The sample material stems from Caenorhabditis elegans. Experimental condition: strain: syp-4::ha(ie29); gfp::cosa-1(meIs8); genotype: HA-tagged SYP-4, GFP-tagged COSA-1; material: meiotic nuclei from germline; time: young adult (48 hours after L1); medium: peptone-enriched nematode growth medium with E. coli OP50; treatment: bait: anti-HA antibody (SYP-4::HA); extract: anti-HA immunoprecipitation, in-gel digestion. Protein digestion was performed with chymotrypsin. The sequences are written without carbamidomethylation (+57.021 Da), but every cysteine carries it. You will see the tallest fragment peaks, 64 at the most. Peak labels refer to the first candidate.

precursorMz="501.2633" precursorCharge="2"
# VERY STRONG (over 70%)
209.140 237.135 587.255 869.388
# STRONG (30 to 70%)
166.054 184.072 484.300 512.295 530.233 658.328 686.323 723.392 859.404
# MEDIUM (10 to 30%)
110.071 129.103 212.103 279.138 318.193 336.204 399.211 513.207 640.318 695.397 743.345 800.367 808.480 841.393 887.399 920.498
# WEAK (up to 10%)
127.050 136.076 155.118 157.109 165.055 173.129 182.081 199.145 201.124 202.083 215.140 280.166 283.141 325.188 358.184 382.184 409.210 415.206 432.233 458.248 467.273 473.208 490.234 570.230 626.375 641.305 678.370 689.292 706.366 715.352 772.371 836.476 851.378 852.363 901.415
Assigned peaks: y1 +M(+15.99) = 166.054, y2 +L = 279.138, y4 +PN = 490.234, b3 +RQN = 399.211, b4 +L = 512.295, b6 +PN = 723.392, b7 +L = 836.476, y2-CH4SO = 215.140, y4-NH3 = 473.208, b3-NH3 = 382.184, b6-NH3 = 706.366, a4 = 484.300, a6 = 695.397, a7 = 808.480
Hits:
  RQNLPNLM(+15.99)	0.80
Neutral mass: 1000.512 Da